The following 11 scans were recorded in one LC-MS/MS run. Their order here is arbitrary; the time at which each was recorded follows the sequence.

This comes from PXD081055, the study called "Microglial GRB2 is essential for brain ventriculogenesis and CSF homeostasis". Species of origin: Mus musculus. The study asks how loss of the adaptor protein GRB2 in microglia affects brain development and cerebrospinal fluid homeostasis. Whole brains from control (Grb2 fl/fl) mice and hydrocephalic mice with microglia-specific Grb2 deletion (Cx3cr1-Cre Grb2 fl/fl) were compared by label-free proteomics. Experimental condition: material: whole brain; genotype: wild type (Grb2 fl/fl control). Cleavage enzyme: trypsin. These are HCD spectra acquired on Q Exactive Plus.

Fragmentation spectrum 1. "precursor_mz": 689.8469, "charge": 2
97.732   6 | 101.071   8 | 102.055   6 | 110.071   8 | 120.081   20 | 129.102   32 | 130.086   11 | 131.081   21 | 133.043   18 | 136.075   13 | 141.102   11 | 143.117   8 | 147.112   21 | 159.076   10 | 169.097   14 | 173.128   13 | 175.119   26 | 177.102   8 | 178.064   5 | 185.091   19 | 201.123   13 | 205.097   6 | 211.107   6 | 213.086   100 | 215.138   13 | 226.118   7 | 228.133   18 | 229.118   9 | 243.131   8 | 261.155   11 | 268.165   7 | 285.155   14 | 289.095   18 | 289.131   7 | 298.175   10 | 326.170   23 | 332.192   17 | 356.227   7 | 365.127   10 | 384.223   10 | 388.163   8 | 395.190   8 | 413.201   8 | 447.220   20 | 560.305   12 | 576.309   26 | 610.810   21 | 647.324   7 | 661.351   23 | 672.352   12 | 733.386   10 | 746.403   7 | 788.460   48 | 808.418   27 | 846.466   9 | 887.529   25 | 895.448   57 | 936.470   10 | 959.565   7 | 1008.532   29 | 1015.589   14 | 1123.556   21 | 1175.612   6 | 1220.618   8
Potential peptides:
* SAPDISFTIDANK, 99%
Peak assignments: 120.081 (imm(F)) | 129.102 (y(1)-H2O) | 130.086 (y(1)-NH3) | 131.081 (a(2)) | 147.112 (y(1)) | 159.076 (b(2)) | 228.133 (a(3)) | 261.155 (y(2)) | 326.170 (internal-PDI) | 332.192 (y(3)) | 413.201 (internal-PDIS) | 447.220 (y(4)) | 560.305 (y(5)) | 610.810 (y(11)^2) | 661.351 (y(6)) | 808.418 (y(7)) | 895.448 (y(8)) | 1008.532 (y(9)) | 1123.556 (y(10)) | 1220.618 (y(11))
Likely interfering peptide: GFC(+57.02)QVVISSNLR, 2+, precursor 690.36. Ions: 175.119 (y(1)) | 205.097 (b(2)) | 365.127 (b(3)) | 576.309 (y(5)) | 788.460 (y(7)) | 887.529 (y(8)) | 1015.589 (y(9)) | 1175.612 (y(10))
RT: 90.8 min

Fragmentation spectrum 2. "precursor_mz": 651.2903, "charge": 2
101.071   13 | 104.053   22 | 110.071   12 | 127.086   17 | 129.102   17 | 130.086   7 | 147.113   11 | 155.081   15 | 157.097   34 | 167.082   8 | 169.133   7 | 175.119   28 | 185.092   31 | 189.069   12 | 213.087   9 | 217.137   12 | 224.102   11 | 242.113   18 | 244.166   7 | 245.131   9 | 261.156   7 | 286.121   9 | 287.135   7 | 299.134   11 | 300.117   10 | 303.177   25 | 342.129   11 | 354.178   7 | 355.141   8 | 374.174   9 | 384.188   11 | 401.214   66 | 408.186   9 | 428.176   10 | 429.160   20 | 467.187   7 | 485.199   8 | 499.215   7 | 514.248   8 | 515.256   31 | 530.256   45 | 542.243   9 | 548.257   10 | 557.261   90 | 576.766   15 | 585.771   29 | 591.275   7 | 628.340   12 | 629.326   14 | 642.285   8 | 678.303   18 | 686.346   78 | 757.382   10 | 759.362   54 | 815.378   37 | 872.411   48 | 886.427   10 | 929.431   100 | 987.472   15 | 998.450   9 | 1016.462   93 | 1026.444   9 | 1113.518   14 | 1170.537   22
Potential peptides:
* MGPSGGEGVEPER, 99%
Peak assignments: 104.053 (imm(M)) | 127.086 (internal-GP-CO) | 129.102 (internal-GV-CO) | 155.081 (internal-GP) | 157.097 (internal-GV) | 167.082 (internal-PS-H2O) | 175.119 (y(1)) | 185.092 (internal-PS) | 189.069 (b(2)) | 224.102 (internal-GPS-H2O) | 242.113 (internal-GPS) | 286.121 (b(3)) | 287.135 (y(2)-NH3) | 299.134 (internal-GPSG) | 355.141 (b(4)-H2O) | 384.188 (y(3)-NH3) | 401.214 (y(3)) | 428.176 (internal-PSGGE) | 485.199 (internal-PSGGEG) | 530.256 (y(4)) | 548.257 (y(11)-H2O^2) | 557.261 (y(11)^2) | 576.766 (y(12)-H2O^2) | 585.771 (y(12)^2) | 629.326 (y(5)) | 642.285 (parent-H2O^2) | 686.346 (y(6)) | 872.411 (y(8)) | 929.431 (y(9)) | 998.450 (y(10)-H2O) | 1016.462 (y(10)) | 1113.518 (y(11)) | 1170.537 (y(12))
RT: 33.9 min

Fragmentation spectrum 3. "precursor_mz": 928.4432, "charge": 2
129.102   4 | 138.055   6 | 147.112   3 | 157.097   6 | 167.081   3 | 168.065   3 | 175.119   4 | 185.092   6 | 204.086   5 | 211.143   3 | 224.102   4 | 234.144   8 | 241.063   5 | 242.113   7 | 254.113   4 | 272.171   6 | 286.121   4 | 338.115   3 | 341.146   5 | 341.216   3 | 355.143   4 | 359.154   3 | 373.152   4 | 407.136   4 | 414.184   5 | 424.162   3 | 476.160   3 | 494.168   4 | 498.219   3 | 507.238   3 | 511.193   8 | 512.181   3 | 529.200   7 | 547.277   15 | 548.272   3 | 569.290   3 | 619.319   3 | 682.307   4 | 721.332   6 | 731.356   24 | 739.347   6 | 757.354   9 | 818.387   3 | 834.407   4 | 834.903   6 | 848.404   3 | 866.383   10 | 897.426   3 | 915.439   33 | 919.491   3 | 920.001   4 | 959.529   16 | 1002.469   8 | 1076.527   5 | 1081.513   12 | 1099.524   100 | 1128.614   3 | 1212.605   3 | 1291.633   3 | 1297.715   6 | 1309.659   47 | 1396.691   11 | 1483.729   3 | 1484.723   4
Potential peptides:
* MGPSSSPIPSPSPSPTDSK, 99%
Peak assignments: 129.102 (y(1)-H2O) | 147.112 (y(1)) | 157.097 (internal-PS-CO) | 167.081 (internal-PS-H2O) | 185.092 (internal-PS) | 211.143 (internal-PI) | 224.102 (internal-GPS-H2O) | 234.144 (y(2)) | 242.113 (internal-GPS) | 286.121 (b(3)) | 355.143 (b(4)-H2O) | 359.154 (internal-PSSS) | 373.152 (b(4)) | 498.219 (internal-PSPTD) | 569.290 (internal-PSSSPI) | 731.356 (y(7)) | 739.347 (b(8)-H2O) | 757.354 (b(8)) | 818.387 (y(8)) | 834.407 (y(17)^2) | 834.903 (y(17)^2 M+1) | 897.426 (y(9)-H2O) | 915.439 (y(9)) | 1002.469 (y(10)) | 1081.513 (y(11)-H2O) | 1099.524 (y(11)) | 1212.605 (y(12)) | 1309.659 (y(13)) | 1396.691 (y(14)) | 1483.729 (y(15)) | 1484.723 (y(15) M+1)
RT: 62.9 min

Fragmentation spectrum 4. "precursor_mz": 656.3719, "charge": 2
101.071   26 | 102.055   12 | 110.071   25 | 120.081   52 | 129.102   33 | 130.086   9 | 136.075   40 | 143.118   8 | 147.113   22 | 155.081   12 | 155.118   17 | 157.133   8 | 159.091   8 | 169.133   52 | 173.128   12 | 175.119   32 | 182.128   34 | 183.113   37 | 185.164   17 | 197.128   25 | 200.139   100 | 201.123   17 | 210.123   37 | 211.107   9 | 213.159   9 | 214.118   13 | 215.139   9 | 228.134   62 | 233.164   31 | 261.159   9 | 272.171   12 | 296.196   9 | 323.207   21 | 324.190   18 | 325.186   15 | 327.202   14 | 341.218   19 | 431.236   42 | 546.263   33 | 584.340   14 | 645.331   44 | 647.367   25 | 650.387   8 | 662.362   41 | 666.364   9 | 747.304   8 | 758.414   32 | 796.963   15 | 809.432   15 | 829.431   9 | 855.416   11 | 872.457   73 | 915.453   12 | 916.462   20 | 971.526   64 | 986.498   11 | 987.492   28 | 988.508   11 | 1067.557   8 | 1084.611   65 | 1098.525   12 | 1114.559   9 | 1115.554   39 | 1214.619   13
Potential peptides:
* QVIVNLVDQAGR, 99%
Peak assignments: 101.071 (a(1)) | 175.119 (y(1)) | 185.164 (internal-VI-CO) | 200.139 (a(2)) | 210.123 (b(2)-H2O) | 211.107 (b(2)-NH3) | 213.159 (internal-VI) | 214.118 (internal-VN) | 228.134 (b(2)) | 323.207 (b(3)-H2O) | 324.190 (b(3)-NH3) | 327.202 (internal-IVN) | 341.218 (b(3)) | 431.236 (y(4)) | 546.263 (y(5)) | 645.331 (y(6)) | 647.367 (parent-H2O^2) | 650.387 (b(6)-NH3) | 758.414 (y(7)) | 872.457 (y(8)) | 971.526 (y(9)) | 1084.611 (y(10))
RT: 88.1 min

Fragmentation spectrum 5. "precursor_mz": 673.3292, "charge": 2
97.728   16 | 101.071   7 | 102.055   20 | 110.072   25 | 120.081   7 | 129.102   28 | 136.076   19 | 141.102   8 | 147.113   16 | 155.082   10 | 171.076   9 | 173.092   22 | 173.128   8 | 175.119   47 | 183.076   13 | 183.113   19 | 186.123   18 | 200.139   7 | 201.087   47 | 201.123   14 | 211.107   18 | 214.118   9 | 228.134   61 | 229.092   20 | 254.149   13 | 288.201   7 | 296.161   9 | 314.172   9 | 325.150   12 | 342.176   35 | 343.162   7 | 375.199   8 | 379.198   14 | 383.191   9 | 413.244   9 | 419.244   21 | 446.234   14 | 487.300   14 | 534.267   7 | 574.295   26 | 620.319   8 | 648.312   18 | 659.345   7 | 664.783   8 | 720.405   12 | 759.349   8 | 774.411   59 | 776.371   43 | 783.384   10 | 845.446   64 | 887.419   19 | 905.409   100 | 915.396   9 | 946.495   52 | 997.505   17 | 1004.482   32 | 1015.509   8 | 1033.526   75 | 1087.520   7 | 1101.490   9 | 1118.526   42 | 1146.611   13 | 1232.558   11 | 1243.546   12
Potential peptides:
* INNVEQNDMLR, 99%
Peak assignments: 101.071 (imm(Q)) | 102.055 (imm(E)) | 175.119 (y(1)) | 200.139 (a(2)) | 211.107 (b(2)-NH3) | 228.134 (b(2)) | 288.201 (y(2)) | 325.150 (b(3)-NH3) | 342.176 (b(3)) | 343.162 (internal-NVE) | 419.244 (y(3)) | 534.267 (y(4)) | 648.312 (y(5)) | 759.349 (y(6)-NH3) | 776.371 (y(6)) | 905.409 (y(7)) | 1004.482 (y(8)) | 1101.490 (y(9)-NH3) | 1118.526 (y(9)) | 1232.558 (y(10))
RT: 52.2 min

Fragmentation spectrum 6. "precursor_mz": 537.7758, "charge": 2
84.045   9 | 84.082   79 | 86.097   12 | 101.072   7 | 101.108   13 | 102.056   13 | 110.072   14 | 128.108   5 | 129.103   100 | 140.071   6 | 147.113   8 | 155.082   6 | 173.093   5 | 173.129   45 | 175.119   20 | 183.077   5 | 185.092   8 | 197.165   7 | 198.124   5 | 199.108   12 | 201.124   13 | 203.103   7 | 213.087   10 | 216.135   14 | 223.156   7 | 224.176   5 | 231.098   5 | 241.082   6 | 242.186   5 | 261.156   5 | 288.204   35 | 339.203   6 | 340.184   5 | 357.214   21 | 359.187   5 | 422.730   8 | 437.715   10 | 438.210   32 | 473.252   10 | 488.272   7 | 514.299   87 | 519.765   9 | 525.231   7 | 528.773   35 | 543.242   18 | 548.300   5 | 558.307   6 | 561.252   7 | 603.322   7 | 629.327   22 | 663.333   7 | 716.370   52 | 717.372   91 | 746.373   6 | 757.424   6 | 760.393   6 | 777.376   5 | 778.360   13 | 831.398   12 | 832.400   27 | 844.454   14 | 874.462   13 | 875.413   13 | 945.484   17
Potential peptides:
* ETSKDPELR, 99%
Peak assignments: 84.045 (imm(E-H2O)) | 84.082 (imm(K-NH3)) | 86.097 (imm(L/I)) | 101.108 (imm(K)) | 102.056 (a(1)) | 175.119 (y(1)) | 203.103 (a(2)) | 213.087 (b(2)-H2O) | 231.098 (b(2)) | 288.204 (y(2)) | 422.730 (y(7)^2) | 473.252 (y(8)^2) | 514.299 (y(4)) | 528.773 (parent-H2O^2) | 543.242 (b(5)-H2O) | 561.252 (b(5)) | 629.327 (y(5)) | 757.424 (y(6)) | 844.454 (y(7))
RT: 19.6 min

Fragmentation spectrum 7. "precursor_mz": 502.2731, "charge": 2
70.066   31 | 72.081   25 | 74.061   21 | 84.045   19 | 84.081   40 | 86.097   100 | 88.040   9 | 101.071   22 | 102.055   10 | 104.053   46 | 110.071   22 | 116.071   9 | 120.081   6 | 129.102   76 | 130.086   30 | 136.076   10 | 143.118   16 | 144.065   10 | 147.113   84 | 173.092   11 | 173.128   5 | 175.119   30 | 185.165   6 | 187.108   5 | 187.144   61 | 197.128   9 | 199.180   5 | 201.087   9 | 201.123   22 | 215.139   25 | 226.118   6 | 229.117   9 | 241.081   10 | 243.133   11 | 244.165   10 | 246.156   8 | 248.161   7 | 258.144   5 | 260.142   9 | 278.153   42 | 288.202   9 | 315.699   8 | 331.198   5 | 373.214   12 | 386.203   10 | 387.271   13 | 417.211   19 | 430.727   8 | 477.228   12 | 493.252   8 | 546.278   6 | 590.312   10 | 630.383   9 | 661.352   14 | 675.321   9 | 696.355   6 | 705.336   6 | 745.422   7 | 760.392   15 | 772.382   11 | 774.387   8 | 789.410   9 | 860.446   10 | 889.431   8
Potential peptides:
* TLQALSNEK, 99%
Peak assignments: 74.061 (a(1)) | 84.045 (imm(E-H2O)) | 84.081 (imm(K-NH3)) | 86.097 (imm(L/I)) | 101.071 (imm(Q)) | 102.055 (imm(E)) | 129.102 (y(1)-H2O) | 130.086 (y(1)-NH3) | 147.113 (y(1)) | 187.144 (a(2)) | 197.128 (b(2)-H2O) | 215.139 (b(2)) | 258.144 (y(2)-H2O) | 386.203 (y(7)-H2O^2) | 477.228 (y(4)) | 590.312 (y(5)) | 661.352 (y(6)) | 772.382 (y(7)-NH3) | 789.410 (y(7))
RT: 36.1 min

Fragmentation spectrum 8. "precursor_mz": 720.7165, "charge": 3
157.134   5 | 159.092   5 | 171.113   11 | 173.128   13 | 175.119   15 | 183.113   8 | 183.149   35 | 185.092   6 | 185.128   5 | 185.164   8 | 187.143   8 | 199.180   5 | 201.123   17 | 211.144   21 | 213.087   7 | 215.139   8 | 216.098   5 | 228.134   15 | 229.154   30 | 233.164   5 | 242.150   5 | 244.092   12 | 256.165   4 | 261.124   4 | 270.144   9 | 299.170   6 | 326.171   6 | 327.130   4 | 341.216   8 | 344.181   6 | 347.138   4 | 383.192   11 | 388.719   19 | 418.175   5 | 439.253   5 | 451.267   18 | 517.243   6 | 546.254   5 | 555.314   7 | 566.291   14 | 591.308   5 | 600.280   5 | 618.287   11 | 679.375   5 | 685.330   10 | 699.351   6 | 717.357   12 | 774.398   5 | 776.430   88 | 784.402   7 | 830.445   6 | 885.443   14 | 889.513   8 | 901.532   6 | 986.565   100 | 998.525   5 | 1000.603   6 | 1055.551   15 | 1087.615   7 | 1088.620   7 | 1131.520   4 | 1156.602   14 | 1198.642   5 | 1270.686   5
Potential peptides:
* VTSMQAVINETPLPIDLYR, 99%
Peak assignments: 171.113 (internal-AV) | 173.128 (a(2)) | 175.119 (y(1)) | 183.113 (b(2)-H2O) | 183.149 (internal-PL-CO) | 201.123 (b(2)) | 211.144 (internal-PL) | 216.098 (internal-NE-CO) | 228.134 (internal-IN) | 244.092 (internal-NE) | 270.144 (b(3)-H2O) | 299.170 (internal-QAV) | 326.171 (internal-PID) | 347.138 (internal-SMQ) | 388.719 (y(6)^2) | 418.175 (internal-SMQA) | 439.253 (internal-LPID) | 451.267 (y(3)) | 566.291 (y(4)) | 600.280 (b(6)-H2O) | 618.287 (b(6)) | 679.375 (y(5)) | 699.351 (b(7)-H2O) | 717.357 (b(7)) | 776.430 (y(6)) | 830.445 (b(8)) | 889.513 (y(7)) | 986.565 (y(8)) | 1087.615 (y(9)) | 1088.620 (y(9) M+1) | 1198.642 (y(10)-H2O)
RT: 152.4 min

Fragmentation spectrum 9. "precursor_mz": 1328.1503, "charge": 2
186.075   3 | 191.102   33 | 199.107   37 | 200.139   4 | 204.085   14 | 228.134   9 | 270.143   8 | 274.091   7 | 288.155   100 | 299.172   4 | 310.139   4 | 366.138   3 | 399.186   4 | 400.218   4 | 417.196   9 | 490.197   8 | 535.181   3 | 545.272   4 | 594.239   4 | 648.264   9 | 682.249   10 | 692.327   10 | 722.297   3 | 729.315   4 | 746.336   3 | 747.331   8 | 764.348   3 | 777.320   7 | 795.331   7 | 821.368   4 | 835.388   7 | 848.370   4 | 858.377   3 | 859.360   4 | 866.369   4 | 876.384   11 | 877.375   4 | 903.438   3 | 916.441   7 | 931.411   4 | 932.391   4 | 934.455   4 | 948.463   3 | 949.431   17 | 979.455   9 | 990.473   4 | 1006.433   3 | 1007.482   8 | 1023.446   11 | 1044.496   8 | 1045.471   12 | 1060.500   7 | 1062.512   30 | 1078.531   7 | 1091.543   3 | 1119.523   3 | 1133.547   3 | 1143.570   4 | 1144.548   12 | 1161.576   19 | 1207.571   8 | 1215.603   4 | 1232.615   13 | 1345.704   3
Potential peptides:
* NIATYEEQLVALFGTNM(+15.99)DIVEPTA, 99%
Peak assignments: 191.102 (y(2)) | 199.107 (internal-PT) | 200.139 (a(2)) | 228.134 (b(2)) | 270.143 (y(3)-H2O) | 288.155 (y(3)) | 299.172 (b(3)) | 399.186 (y(4)-H2O) | 400.218 (b(4)) | 417.196 (y(4)) | 490.197 (internal-NM(+15.99)DI) | 545.272 (b(5)-H2O) | 692.327 (b(6)) | 821.368 (b(7)) | 931.411 (b(8)-H2O) | 932.391 (b(8)-NH3) | 949.431 (b(8)) | 1044.496 (b(9)-H2O) | 1045.471 (b(9)-NH3) | 1062.512 (b(9)) | 1143.570 (b(10)-H2O) | 1144.548 (b(10)-NH3) | 1161.576 (b(10)) | 1215.603 (b(11)-NH3) | 1232.615 (b(11)) | 1345.704 (b(12))
RT: 163.0 min

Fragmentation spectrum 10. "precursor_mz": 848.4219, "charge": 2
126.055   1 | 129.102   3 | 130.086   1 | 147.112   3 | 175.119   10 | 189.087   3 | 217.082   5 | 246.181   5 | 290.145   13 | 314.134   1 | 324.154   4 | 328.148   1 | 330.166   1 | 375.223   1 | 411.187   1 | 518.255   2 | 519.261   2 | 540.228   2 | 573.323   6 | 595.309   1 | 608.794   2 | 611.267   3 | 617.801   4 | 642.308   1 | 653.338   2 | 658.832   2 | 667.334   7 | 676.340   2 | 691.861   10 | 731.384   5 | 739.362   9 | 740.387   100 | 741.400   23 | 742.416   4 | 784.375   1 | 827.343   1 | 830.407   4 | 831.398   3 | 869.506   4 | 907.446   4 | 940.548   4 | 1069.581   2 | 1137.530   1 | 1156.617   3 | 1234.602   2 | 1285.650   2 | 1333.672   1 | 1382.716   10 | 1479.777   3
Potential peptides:
* SEPPESEAKPAPTEVK, 99%
Peak assignments: 129.102 (y(1)-H2O) | 130.086 (y(1)-NH3) | 147.112 (y(1)) | 189.087 (a(2)) | 217.082 (b(2)) | 246.181 (y(2)) | 314.134 (b(3)) | 324.154 (internal-EPP) | 328.148 (internal-PTE) | 330.166 (internal-TEV) | 375.223 (y(3)) | 411.187 (b(4)) | 540.228 (b(5)) | 573.323 (y(5)) | 595.309 (internal-PAPTEV) | 611.267 (internal-PPESEA) | 642.308 (internal-PESEAK) | 691.861 (y(13)^2) | 731.384 (y(14)-H2O^2) | 740.387 (y(14)^2) | 827.343 (b(8)) | 869.506 (y(8)) | 940.548 (y(9)) | 1069.581 (y(10)) | 1156.617 (y(11)) | 1285.650 (y(12)) | 1382.716 (y(13)) | 1479.777 (y(14))
RT: 29.6 min

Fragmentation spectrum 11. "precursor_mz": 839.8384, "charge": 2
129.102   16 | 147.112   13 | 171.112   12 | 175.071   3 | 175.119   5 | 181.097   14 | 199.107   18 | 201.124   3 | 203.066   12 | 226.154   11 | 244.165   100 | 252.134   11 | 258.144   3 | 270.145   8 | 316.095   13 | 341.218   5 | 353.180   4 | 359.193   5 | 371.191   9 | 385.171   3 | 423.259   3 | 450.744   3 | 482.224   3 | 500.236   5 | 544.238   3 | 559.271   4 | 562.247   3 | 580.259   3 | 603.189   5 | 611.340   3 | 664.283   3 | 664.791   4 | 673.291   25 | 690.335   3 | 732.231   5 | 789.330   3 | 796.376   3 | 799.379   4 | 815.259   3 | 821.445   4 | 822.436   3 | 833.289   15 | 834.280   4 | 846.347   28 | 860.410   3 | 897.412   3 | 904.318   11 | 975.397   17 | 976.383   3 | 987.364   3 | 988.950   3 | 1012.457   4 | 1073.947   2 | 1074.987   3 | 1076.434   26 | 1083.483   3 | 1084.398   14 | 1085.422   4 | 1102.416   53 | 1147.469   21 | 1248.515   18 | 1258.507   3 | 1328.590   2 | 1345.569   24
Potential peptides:
* DSMPTATEGDDEADPK, 99%
Peak assignments: 129.102 (y(1)-H2O) | 147.112 (y(1)) | 171.112 (internal-PT-CO) | 175.071 (a(2)) | 181.097 (internal-PT-H2O) | 199.107 (internal-PT) | 203.066 (b(2)) | 226.154 (y(2)-H2O) | 244.165 (y(2)) | 252.134 (internal-PTA-H2O) | 270.145 (internal-PTA) | 316.095 (b(3)-H2O) | 359.193 (y(3)) | 371.191 (internal-PTAT) | 500.236 (internal-PTATE) | 559.271 (y(5)) | 664.283 (y(13)-H2O^2) | 673.291 (y(13)^2) | 789.330 (y(7)) | 846.347 (y(8)) | 975.397 (y(9)) | 987.364 (b(10)-H2O) | 1076.434 (y(10)) | 1147.469 (y(11)) | 1248.515 (y(12)) | 1345.569 (y(13))
RT: 38.4 min